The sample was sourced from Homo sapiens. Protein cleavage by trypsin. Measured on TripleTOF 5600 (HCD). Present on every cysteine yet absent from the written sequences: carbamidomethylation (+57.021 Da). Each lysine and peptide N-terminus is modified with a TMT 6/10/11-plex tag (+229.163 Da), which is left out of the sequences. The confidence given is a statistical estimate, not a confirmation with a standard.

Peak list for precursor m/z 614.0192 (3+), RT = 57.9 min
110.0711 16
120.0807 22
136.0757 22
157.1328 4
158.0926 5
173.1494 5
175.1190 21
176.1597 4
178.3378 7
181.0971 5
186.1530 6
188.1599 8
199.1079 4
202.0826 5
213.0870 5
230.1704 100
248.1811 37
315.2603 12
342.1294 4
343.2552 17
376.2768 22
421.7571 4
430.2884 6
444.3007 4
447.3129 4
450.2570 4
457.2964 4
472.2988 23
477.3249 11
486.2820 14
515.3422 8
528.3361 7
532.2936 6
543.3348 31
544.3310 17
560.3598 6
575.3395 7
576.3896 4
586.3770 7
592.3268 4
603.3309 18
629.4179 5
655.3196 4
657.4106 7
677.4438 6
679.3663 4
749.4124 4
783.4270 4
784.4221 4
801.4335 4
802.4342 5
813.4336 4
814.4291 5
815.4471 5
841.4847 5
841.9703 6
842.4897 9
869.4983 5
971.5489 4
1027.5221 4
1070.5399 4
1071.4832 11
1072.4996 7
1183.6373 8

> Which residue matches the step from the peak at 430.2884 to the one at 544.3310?
Observed 114.0426, residue mass 114.0429, matched to asparagine (N).

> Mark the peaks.
| m/z | ion |
|---|---|
| 230.1704 | intact tag |
| 136.0757 | imm Y |
| 120.0807 | imm F |
| 175.1190 | y1 |
| 544.3310 | b3 |
| 343.2552 | b1 |
| 486.2820 | y5++ |
| 315.2603 | a1 |
| 515.3422 | y2-NH3 |
| 1183.6373 | y7 |
| 657.4106 | b4 |
| 430.2884 | b2 |
| 158.0926 | y1-NH3 |
| 629.4179 | a4 |
| 869.4983 | b6 |
| 342.1294 | int. PDE |
| 421.7571 | y4++ |
| 749.4124 | y10++ |
| 971.5489 | y5 |
| 592.3268 | y7++ |

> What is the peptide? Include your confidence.
- ISNIPDEYFKR (very high, 99%)
Further peaks fit a co-eluting peptide: STGGAPTFNVTVTK (3+), giving y1 376.2768, y2 477.3249, b4 532.2936, b5 603.3309, y4 677.4438, b7 801.4335